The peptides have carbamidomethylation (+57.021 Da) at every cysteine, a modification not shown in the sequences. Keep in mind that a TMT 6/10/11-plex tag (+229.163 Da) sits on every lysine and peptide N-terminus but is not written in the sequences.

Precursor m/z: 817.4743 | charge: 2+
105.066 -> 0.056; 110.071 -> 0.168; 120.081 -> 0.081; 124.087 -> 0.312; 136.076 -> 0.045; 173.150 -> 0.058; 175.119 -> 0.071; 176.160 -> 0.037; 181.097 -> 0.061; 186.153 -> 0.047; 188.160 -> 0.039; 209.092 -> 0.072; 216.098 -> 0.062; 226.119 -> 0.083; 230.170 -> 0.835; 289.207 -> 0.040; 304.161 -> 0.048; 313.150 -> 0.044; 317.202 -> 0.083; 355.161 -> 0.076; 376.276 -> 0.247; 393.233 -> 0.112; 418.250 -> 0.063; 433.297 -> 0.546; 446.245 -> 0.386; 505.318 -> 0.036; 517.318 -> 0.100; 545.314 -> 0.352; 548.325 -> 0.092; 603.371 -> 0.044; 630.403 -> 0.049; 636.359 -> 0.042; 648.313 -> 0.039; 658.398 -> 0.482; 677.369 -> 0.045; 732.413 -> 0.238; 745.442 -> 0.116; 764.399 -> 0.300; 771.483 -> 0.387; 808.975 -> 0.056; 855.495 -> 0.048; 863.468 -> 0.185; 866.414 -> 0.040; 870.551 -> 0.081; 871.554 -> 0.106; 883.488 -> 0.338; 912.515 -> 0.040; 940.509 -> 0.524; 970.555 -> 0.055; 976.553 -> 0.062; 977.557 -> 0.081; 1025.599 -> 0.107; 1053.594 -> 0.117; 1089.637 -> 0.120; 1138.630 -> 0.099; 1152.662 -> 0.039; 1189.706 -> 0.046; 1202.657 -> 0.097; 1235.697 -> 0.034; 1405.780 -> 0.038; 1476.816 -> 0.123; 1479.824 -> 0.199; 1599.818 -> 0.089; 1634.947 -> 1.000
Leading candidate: SEVLLVSEDGK (confidence 0.99)
Intensity explained: 46% | Residues the ladder does not order: none
Ion assignments: 230.17 is whole tag, 289.21 is a1+, 317.20 is b1+, 376.28 is y1+, 418.25 is a2+, 433.30 is y2+, 446.25 is b2+, 517.32 is a3+, 545.31 is b3+, 548.33 is y3+, 630.40 is a4+, 658.40 is b4+, 677.37 is y4+, 764.40 is y5+, 771.48 is b5+, 863.47 is y6+, 870.55 is b6+, 976.55 is y7+, 1089.64 is y8+

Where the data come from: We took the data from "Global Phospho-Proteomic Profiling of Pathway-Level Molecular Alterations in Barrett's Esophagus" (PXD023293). The sample was taken from Homo sapiens. Conditions of this sample: material: esophageal biopsy; multiplexed: Barrett's esophagus, paired adjacent normal and non-Barrett's control biopsies. Digestion protease: trypsin. Data acquired on Q Exactive HF-X. Fragment m/z values are singly charged equivalents where a charge could be assigned, and as recorded otherwise.